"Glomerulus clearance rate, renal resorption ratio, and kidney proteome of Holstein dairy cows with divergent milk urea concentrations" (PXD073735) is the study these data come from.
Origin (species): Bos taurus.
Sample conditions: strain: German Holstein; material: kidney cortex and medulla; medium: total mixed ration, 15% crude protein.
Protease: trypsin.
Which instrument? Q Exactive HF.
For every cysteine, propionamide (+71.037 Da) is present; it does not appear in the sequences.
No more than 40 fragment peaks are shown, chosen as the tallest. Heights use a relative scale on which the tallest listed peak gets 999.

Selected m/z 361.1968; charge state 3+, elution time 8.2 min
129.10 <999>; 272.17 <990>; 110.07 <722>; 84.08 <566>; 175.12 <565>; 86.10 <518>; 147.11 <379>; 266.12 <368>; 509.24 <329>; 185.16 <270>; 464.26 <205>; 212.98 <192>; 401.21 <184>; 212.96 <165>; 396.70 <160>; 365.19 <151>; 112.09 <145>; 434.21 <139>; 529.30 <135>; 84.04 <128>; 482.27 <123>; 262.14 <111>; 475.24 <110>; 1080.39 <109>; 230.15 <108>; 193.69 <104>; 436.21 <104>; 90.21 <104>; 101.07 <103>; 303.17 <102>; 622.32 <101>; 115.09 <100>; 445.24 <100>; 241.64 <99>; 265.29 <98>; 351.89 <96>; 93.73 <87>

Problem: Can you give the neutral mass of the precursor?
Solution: Subtract 1.00728 from the m/z and multiply the result by 3: 1080.569 Da.

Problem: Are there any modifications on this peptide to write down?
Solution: None.

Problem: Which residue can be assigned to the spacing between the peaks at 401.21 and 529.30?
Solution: Spacing 128.09 -> lysine (K), residue mass 128.09.

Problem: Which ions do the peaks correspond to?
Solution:
ion	m/z
y1	175.12
y2	272.17
y3	401.21
y4	529.30
b2	266.12
b3	365.19
b4-H2O	434.21
b7-H2O++	396.70
internal TK	230.15
immonium E-H2O	84.04
immonium K-NH3	84.08
immonium Q	101.07
immonium H	110.07
immonium R-NH3	112.09

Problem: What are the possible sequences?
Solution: HQVSTKEPR
ID confidence: 99%
Other candidates: none in contention

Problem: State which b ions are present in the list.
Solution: b2 and b3.

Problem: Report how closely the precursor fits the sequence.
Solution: From the calculated m/z, 361.1965, an error of +0.9 ppm follows.

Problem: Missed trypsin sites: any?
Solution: Yes, 1; the enzyme did not cut after K6.